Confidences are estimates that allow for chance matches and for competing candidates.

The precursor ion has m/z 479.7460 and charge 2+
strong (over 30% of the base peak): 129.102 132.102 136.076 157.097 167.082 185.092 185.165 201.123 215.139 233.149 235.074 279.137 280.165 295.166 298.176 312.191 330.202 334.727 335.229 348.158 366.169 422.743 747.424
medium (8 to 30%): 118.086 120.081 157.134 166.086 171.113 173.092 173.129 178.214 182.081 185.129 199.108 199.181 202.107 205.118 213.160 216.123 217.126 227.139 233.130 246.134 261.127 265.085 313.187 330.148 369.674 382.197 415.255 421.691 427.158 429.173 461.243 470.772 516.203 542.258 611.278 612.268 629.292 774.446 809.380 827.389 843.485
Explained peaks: {"y1 +L": 132.102, "y2 +T": 233.149, "y3 +P": 330.202, "b2 +IA": 185.129, "b3 +Q": 313.187, "b5 +ND": 542.258, "b6 +S": 629.292, "b8 +PT": 827.389, "y2-H2O": 215.139, "y3-H2O": 312.191, "b6-H2O": 611.278, "b6-NH3": 612.268, "b8-H2O": 809.380, "a2": 157.134}
Peptide: IAQNDSPTL - confident
Modified residues: none
Precursor error: +0.8 ppm
Share of listed intensity explained: 20%
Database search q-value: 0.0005
Precursor neutral mass: 957.477 Da
Residues the ladder does not order: I1-A2, N4-D5

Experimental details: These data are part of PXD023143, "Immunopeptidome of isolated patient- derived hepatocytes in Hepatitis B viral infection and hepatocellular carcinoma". Organism of origin: Homo sapiens. The peptides were analyzed without enzymatic digestion. Note that the data were acquired on Orbitrap Fusion Lumos with HCD fragmentation.